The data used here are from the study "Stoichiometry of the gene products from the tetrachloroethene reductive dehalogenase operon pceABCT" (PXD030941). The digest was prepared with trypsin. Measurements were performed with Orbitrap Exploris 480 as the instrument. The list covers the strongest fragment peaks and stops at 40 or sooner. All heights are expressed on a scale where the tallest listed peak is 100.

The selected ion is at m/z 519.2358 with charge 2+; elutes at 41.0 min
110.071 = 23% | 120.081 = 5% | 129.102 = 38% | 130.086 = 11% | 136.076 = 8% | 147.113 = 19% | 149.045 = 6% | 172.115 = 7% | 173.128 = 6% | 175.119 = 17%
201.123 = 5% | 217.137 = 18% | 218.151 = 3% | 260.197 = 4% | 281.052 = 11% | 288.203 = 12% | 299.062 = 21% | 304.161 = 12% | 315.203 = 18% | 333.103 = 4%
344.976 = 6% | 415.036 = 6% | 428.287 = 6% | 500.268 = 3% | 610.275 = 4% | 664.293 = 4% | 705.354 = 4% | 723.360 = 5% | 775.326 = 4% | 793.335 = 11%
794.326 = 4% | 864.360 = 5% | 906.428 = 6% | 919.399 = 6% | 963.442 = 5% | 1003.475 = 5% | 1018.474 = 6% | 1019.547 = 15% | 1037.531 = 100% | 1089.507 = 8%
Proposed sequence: MIEEEQMK - 98%
Theoretical neutral mass: 1036.4569 Da
Precursor error: +0.1 ppm
Intensity explained: 24%
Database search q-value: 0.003
Peak labels: y1-H2O = 129.102, y1-NH3 = 130.086, y1 = 147.113, a2 = 217.137, y5 = 664.293, y6-H2O = 775.326, y6 = 793.335, y7 = 906.428